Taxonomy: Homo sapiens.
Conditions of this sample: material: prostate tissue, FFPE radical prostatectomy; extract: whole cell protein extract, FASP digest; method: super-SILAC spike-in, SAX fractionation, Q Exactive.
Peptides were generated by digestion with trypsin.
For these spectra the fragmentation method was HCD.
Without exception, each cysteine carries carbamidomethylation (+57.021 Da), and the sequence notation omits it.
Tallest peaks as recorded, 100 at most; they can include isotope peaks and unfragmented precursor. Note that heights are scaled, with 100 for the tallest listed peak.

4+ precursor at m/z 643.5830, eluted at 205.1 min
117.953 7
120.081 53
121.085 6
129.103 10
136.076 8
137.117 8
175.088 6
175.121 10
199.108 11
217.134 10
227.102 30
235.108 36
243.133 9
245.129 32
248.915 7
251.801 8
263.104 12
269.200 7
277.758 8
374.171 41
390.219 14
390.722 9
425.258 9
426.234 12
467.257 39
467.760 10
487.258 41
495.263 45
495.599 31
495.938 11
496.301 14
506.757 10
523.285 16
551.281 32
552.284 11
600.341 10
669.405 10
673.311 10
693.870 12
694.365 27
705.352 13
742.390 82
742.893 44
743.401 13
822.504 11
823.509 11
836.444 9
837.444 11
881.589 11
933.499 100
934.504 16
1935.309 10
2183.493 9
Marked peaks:
  175.12 y1 +R
  425.26 y3 +LH
  496.30 y4 +A
  390.22 y6++ +PW
  836.44 y7 +G
  933.50 y8 +P
  467.26 y8++
  693.87 y13++
  742.39 y14++ +P
  495.26 y14+++
  263.10 b2 +DF
  235.11 a2
  199.11 int. PE-CO
  217.13 int. FP-CO
  227.10 int. PE
  243.13 int. EL
  245.13 int. FP
  374.17 int. PFE
  487.26 int. PFEL
  551.28 int. PPEGGL
  600.34 int. PFELI
  120.08 F immonium
  121.09 F immonium isotope
  390.72 y6++ isotope
  467.76 y8++ isotope
  495.60 y14+++ isotope
  495.94 y14+++ 2nd isotope
  552.28 int. PPEGGL isotope
  742.89 y14++ isotope
  743.40 y14++ 2nd isotope
  934.50 y8 isotope
Suggested sequence: DFPFELIPEPPEGGLPGPWALHR [0.90]
Modified residues: none | Elemental formula: C123H175N29O32 | Calculated monoisotopic mass: 2570.2958 Da | Error: +2.8 ppm | Intensity explained: 78% | Bonds covered: 9 of 22 | Species: Homo sapiens | Precursor neutral mass: 2570.303 Da | Order not fixed by the main ion series: D1-F2, P3-E9, P11-L15, P18-W19, L21-H22